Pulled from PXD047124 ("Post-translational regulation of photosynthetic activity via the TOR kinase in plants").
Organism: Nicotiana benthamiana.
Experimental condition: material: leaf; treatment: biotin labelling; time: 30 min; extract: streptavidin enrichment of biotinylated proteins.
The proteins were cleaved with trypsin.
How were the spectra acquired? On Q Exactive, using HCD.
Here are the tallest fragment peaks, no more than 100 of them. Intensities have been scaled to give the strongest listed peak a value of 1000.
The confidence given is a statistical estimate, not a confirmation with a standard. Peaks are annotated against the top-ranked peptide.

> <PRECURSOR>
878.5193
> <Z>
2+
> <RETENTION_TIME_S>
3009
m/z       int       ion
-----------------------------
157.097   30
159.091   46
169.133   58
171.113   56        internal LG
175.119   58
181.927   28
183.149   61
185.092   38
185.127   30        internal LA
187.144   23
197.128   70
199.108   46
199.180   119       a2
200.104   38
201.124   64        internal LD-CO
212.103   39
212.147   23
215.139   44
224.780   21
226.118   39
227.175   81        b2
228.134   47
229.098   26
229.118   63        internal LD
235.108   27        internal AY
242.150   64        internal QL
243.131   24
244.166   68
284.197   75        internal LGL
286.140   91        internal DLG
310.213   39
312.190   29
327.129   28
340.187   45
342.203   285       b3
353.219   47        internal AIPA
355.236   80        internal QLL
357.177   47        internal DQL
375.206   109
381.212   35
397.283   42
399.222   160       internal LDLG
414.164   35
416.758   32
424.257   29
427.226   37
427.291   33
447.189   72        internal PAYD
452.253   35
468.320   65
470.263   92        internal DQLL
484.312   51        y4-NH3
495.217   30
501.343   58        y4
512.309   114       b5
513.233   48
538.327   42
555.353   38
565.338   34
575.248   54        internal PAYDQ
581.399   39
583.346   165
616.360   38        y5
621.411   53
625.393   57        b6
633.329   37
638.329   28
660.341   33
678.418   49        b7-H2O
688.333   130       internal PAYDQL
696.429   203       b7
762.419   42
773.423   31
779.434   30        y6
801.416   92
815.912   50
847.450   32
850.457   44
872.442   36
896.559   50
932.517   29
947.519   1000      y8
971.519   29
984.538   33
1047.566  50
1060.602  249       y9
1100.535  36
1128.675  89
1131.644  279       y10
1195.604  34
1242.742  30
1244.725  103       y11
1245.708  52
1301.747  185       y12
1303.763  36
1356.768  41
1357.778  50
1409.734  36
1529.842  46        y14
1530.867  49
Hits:
1. LLDLGLAIPAYDQLLK: 99%
PTMs: none
Elemental formula: C83H138N18O23
Calculated mass: 1755.0182 Da
Precursor error: +3.3 ppm
Matched intensity: 58%
Bond coverage: 10 of 15